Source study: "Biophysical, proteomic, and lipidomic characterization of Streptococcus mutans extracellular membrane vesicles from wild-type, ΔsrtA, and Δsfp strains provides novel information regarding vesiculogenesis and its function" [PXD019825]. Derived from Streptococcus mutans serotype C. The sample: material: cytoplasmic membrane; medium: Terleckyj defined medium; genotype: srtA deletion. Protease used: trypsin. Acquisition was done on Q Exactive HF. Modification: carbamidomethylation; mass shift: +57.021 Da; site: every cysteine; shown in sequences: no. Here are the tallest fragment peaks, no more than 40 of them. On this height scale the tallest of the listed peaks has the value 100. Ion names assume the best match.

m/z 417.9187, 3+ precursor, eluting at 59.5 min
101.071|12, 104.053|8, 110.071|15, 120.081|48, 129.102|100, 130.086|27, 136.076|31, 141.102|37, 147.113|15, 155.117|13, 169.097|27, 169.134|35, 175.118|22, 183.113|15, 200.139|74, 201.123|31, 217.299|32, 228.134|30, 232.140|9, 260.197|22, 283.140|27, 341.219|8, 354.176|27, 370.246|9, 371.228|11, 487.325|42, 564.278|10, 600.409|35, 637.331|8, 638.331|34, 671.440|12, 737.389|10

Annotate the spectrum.
101.071 = imm. Q | 129.102 = y1-H2O | 130.086 = y1-NH3 | 147.113 = y1 | 200.139 = a2 | 228.134 = b2 | 260.197 = y2 | 283.140 = internal PAN | 341.219 = internal LVQ | 354.176 = internal PANA | 370.246 = y3-H2O | 371.228 = y3-NH3 | 487.325 = y4 | 564.278 = b6-NH3 | 600.409 = y5 | 671.440 = y6

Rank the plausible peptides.
* NLPANAALVQLK [secure, 99%]